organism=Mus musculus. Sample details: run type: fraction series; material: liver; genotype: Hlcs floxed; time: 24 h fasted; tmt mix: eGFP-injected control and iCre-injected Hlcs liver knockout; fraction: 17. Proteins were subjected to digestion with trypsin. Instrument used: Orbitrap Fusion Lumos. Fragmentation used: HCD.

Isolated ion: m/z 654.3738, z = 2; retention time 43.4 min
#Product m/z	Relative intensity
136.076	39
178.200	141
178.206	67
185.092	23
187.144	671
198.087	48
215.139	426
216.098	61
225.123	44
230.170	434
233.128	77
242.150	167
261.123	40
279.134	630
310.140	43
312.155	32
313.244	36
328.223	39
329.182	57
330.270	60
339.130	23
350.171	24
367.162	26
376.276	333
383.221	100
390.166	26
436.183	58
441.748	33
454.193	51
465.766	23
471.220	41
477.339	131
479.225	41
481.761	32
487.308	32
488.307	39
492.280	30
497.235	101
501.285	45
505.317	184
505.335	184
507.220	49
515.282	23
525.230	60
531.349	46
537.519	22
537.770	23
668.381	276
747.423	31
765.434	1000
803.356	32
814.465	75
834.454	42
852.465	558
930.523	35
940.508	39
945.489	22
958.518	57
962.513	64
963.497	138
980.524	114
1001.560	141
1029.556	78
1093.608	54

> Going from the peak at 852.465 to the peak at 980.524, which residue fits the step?
The spacing of 128.059 matches glutamine (Q), whose residue mass is 128.059.

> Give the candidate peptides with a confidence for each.
TIIQSPYEK(tmt) (99%)

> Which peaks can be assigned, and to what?
376.276 is y1; 505.317 is y2; 668.381 is y3; 765.434 is y4; 383.221 is y4²⁺; 852.465 is y5; 980.524 is y6; 1093.608 is y7; 215.139 is b2; 328.223 is b3; 487.308 is y2-H2O; 747.423 is y4-H2O; 834.454 is y5-H2O; 962.513 is y6-H2O; 963.497 is y6-NH3; 481.761 is y6-H2O²⁺; 187.144 is a2; 185.092 is internal SP; 198.087 is internal QS-H2O; 216.098 is internal QS; 233.128 is internal PY-CO; 242.150 is internal IQ; 261.123 is internal PY; 329.182 is internal IQS; 390.166 is internal PYE; 136.076 is imm. Y; 230.170 is whole tag

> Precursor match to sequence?
-0.4 ppm, based on a calculated m/z of 654.3741.

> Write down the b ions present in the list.
b2 and b3.